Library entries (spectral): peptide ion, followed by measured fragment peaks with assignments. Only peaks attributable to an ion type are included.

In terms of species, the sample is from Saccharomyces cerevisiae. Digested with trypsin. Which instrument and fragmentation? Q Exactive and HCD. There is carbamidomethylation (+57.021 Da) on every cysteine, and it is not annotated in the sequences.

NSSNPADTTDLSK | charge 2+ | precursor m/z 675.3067
129.102	33 = y1-H2O
130.086	20 = y1-NH3
141.102	9 = PA-CO internal
147.112	28 = y1
169.097	9 = PA internal
173.127	6 = LS-CO internal
174.087	44 = a2
184.070	8 = b2-H2O
201.123	47 = LS internal
202.081	90 = b2
212.101	5 = NP internal
229.117	48 = DL internal
234.144	10 = y2
271.102	25 = b3-H2O
284.124	30 = PAD internal
289.114	7 = b3
298.138	9 = DLS-H2O internal
316.149	7 = DLS internal
347.229	10 = y3
385.145	9 = b4-H2O
474.236	29 = y9++
545.286	11 = y5-H2O
563.299	6 = y5
601.240	11 = PADTTD internal
664.346	23 = y6
779.371	28 = y7
850.402	8 = y8
947.461	100 = y9
1061.507	10 = y10
Assignment confidence: 0.90

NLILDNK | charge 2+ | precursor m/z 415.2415
84.081	13 = immonium K-NH3
86.097	100 = immonium L/I
87.055	10 = a1
88.039	17 = immonium D
129.102	65 = y1-H2O
130.086	8 = y1-NH3
147.112	27 = y1
199.180	11 = LI-CO internal
200.139	82 = a2
227.175	8 = LI internal
228.133	17 = b2
244.128	8 = y2-NH3
261.155	35 = y2
342.199	3 = ILD internal
359.154	3 = y3-NH3
376.181	13 = y3
489.265	20 = y4
602.349	15 = y5
Assignment confidence: 0.99

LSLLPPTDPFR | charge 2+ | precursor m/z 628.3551
120.081	23 = immonium F
173.128	10 = a2
175.118	10 = y1
199.107	7 = PT internal
296.196	66 = b3-H2O
314.206	22 = b3
366.681	6 = y6++
411.185	10 = PPTD internal
415.212	38 = y7++
419.239	65 = y3
732.359	10 = y6
829.418	100 = y7
Assignment confidence: 0.99